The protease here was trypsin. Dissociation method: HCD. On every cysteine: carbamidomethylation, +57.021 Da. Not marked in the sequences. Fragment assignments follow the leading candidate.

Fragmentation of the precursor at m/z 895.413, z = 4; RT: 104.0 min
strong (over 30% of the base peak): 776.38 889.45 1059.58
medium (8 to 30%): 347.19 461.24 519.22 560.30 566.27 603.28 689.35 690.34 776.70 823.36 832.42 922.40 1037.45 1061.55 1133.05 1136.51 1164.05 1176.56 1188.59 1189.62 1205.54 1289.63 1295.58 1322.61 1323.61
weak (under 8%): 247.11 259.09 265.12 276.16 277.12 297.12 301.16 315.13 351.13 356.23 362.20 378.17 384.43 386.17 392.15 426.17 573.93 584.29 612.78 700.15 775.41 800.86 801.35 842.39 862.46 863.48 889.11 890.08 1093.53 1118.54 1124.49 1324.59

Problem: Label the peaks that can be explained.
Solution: b2-H2O 247.11, internal-EE 259.09, b2 265.12, y2 276.16, internal-FE 277.12, internal-QEG-H2O 297.12, internal-QEG 315.13, y3 347.19, internal-VYD 378.17, internal-EQQ 386.17, internal-DFE 392.15, internal-YDF 426.17, y4 461.24, b9++ 519.22, y5 560.30, b11-H2O++ 603.28, y6 689.35, y7 776.38, b14++ 800.86, b7 823.36, y8 889.45, b8 922.40, b9 1037.45, y10 1059.58, b10 1136.51, y11 1188.59, b11-H2O 1205.54, b12 1322.61, b12 isotope 1323.61

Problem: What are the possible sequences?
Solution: YTEEGKDVDVSVYDFEEEQQEGLLSEVNAEK
Confidence in the match: 0.99
Other contenders: none

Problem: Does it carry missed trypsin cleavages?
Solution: 1 missed, following K6.

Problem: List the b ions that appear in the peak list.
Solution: b2, b7, b8, b9, b10, b12 and b14.

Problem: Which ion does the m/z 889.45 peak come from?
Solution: m/z 889.45 is labelled y8, which refers to the last 8 residues (LSEVNAEK), charge 1+.

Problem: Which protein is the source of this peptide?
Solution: Transcriptional repressor CTCF (CTCF, P49711), residues 214 to 244.